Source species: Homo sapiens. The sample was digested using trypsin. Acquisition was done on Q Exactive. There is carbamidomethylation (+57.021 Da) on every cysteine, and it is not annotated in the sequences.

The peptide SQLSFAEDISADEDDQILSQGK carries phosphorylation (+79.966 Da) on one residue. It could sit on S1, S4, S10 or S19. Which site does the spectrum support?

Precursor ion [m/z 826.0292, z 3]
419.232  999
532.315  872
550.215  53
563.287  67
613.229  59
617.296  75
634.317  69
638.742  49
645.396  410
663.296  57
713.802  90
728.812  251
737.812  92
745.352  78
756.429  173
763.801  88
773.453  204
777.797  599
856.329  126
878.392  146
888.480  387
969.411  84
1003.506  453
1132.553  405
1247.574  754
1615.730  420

Checked against b5 at 563.287, b6 at 634.317 and b8 at 878.392: S10 fits, no fit for S4. What is seen for b5 at 563.287, b6 at 634.317 and b8 at 878.392 fits S10 and does not fit S1. The observation of y4 at 419.232, y5 at 532.315 and y11 at 1247.574 is consistent with S10 and inconsistent with S19. The location is S10: SQLSFAEDIS[Phospho]ADEDDQILSQGK.

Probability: 98%
What each peak is:
419.232  y4
532.315  y5
645.396  y6
773.453  y7
888.480  y8
1003.506  y9
1132.553  y10
1247.574  y11
563.287  b5
634.317  b6
878.392  b8
756.429  y7-NH3
1615.730  y15-H3PO4
617.296  b6-NH3
745.352  b7-H2O